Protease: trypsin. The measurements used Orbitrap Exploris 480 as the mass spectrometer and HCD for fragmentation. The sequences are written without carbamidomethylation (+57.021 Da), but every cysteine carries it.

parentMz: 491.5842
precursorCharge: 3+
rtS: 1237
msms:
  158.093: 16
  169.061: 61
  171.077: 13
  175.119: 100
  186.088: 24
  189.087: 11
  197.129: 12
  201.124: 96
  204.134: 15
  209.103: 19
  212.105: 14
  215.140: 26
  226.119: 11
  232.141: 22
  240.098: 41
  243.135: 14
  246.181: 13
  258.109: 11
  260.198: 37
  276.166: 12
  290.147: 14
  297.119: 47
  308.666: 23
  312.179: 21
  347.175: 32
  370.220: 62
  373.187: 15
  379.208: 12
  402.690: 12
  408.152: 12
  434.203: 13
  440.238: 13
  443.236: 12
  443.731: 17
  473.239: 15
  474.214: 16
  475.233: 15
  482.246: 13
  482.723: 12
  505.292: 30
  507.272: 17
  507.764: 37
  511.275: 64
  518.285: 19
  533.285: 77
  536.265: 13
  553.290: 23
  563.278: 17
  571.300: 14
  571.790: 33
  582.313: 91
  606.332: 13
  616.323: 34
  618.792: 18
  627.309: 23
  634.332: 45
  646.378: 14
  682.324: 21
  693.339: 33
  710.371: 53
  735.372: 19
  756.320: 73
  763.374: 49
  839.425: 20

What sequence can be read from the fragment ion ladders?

Precursor at m/z 491.5842 and 3+, hence neutral mass 1471.731 Da.

y ladder from the C-terminus, baseline water + proton = 19.018:
y1 175.119: +156.101 = R
y2 312.179: +137.060 = H
y3 440.238: +128.059 = Q
y4 511.275: +71.037 = A
y5 582.313: +71.038 = A
y6 710.371: +128.058 = Q
Beyond the last y ion, up to the whole peptide (MH+): 762.37 = residues not identified by this step

The b series is read from the N-terminus and starts from a proton (1.007):
b? 370.220: +369.213 = residues not identified by this step
b? 533.285: +163.065 = Y
b? 634.332: +101.047 = T
b? 763.374: +129.042 = E

These singly charged ions give only part of the sequence: [369.213 Da]YTEQAAQHR.

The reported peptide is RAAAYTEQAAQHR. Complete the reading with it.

- RAAA: calculated 369.212, observed 369.213
Calculated mass 1471.728 Da; observed 1471.731 Da.

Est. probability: 99%
Fragment assignments:
- 158.09: y1-NH3+
- 175.12: y1+
- 240.10: internal EQ-H2O
- 258.11: internal EQ
- 308.67: b6-H2O++
- 312.18: y2+
- 347.18: y6-NH3++
- 370.22: b4+
- 373.19: b7-H2O++
- 440.24: y3+
- 505.29: a5+
- 511.28: y4+
- 533.29: b5+
- 582.31: y5+
- 616.32: b6-H2O+
- 634.33: b6+
- 693.34: y6-NH3+
- 710.37: y6+
- 763.37: b7+